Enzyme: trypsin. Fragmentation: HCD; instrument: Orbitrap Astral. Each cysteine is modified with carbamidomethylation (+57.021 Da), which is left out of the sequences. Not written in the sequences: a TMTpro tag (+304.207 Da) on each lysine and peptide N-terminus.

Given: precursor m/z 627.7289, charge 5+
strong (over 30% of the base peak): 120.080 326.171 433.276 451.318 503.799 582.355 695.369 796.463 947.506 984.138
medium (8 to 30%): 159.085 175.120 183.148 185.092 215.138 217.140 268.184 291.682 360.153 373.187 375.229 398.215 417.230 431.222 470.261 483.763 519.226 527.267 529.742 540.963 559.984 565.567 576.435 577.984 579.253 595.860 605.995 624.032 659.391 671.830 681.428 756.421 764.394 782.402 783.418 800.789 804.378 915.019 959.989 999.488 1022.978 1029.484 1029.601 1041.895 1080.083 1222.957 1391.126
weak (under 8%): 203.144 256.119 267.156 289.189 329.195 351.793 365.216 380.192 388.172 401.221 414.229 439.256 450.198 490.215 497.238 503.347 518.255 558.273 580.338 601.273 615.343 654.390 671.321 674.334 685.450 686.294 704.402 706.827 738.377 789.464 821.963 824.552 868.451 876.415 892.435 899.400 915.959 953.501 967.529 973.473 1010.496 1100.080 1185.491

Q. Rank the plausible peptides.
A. QFDSPMPSPFQGGSFTLPLDVMK
How sure: 99%

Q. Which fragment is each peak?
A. 120.080 -> immonium F, 291.682 -> y2 2+, 326.171 -> int(PLD), 373.187 -> int(PFQ), 433.276 -> b1, 439.256 -> int(LPLD), 451.318 -> y1, 503.799 -> y6 2+, 580.338 -> b2, 582.355 -> y2, 681.428 -> y3, 695.369 -> b3, 756.421 -> y11 2+, 764.394 -> b4-H2O, 782.402 -> b4, 796.463 -> y4, 1010.496 -> b6

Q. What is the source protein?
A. Microtubule-associated protein 2 (MAP2, P11137), residues 308 to 330.

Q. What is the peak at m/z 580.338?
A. The annotation at m/z 580.338 is b2, which stands for the first 2 residues (QF), charge 1+.

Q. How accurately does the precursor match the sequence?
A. Calculated m/z: 627.7295; error: -1.0 ppm.

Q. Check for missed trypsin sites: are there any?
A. None were missed.